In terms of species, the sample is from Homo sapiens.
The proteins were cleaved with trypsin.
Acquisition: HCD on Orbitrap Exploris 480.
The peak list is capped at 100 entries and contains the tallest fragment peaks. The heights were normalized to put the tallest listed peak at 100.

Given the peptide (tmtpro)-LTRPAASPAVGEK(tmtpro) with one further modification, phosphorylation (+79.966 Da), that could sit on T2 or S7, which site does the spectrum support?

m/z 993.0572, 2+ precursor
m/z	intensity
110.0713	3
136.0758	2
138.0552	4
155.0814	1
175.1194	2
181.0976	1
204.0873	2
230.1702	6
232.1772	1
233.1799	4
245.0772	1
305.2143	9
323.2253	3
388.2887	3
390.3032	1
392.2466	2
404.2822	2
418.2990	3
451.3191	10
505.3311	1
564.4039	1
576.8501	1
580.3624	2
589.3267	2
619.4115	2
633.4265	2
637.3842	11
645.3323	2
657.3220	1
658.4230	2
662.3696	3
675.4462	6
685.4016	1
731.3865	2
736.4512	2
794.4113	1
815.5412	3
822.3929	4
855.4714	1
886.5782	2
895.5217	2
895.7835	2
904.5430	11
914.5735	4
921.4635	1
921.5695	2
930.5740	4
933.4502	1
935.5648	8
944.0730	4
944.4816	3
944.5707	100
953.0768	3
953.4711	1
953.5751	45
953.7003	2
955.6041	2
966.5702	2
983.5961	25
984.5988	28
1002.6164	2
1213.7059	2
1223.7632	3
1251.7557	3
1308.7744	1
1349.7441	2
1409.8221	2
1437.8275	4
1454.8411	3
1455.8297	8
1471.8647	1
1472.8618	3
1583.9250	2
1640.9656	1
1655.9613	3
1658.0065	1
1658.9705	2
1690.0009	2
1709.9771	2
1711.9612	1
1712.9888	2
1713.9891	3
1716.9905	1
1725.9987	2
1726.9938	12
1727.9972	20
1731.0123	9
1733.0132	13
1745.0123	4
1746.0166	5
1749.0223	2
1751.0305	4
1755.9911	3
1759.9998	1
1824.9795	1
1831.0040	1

The modification is located at S7, i.e. (tmtpro)-LTRPAAS(ph)PAVGEK(tmtpro). The modification must be on S7, not on T2, to fit b3 at 675.4462 and b6 at 914.5735.

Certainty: near certain, 99%
Fragment annotation:
  305.2143 whole tag
  390.3032 a1
  418.2990 b1
  451.3191 y1
  580.3624 y2
  637.3842 y3
  658.4230 b3-NH3
  675.4462 b3
  736.4512 y4
  886.5782 a6
  904.5430 y6
  914.5735 b6
  944.0730 precursor-H3PO4²⁺
  983.5961 b7-H3PO4
  984.5988 b7-H3PO4+i